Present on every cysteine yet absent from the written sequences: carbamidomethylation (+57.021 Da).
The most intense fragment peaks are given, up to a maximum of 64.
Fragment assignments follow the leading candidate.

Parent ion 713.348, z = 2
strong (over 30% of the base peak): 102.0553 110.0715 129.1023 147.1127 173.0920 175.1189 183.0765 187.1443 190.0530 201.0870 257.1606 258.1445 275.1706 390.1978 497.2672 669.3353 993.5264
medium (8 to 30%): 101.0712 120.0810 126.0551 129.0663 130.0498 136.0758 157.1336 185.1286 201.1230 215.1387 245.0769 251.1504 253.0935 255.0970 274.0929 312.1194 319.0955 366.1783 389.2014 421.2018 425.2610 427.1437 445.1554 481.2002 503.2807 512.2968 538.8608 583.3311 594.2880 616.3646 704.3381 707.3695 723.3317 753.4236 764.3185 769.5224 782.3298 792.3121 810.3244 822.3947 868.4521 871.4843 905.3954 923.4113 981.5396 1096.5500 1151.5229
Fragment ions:
147.1127: y1 +K
275.1706: y2 +Q
390.1978: y3 +D
503.2807: y4 +I
616.3646: y5 +L
753.4236: y6 +H
868.4521: y7 +D
981.5396: y8 +L
201.0870: b2 +EA
445.1554: b4 +ED
810.3244: b7 +LDH
923.4113: b8 +L
1151.5229: b10 +ID
129.1023: y1-H2O
257.1606: y2-H2O
258.1445: y2-NH3
183.0765: b2-H2O
312.1194: b3-H2O
427.1437: b4-H2O
792.3121: b7-H2O
905.3954: b8-H2O
102.0553: a1
173.0920: a2
782.3298: a7
704.3381: precursor-H2O 2+
245.0769: internal ED
251.1504: internal HL
253.0935: internal DH
366.1783: internal LDH
481.2002: internal DLDH
101.0712: immonium Q
110.0715: immonium H
Shortlist:
- EAEDLDHLIDQK (99%)
Mods: none; Molecular formula: C60H96N16O24; Calculated monoisotopic mass: 1424.6783 Da; Share of listed intensity explained: 62%; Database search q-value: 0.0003

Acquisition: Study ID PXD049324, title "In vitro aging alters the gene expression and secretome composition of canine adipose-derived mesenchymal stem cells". The material is from Canis lupus familiaris. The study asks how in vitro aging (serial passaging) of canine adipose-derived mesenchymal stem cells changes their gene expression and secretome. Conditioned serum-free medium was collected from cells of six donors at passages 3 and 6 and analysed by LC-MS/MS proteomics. Conditions of this sample: strain: adipose-derived mesenchymal stem cells; material: secretome (conditioned culture medium); health: healthy donor; medium: serum-free DMEM low glucose, 48 h; extract: TCA/deoxycholate protein precipitation, trypsin digest. Protein cleavage by trypsin. The spectra were recorded on Q Exactive Plus.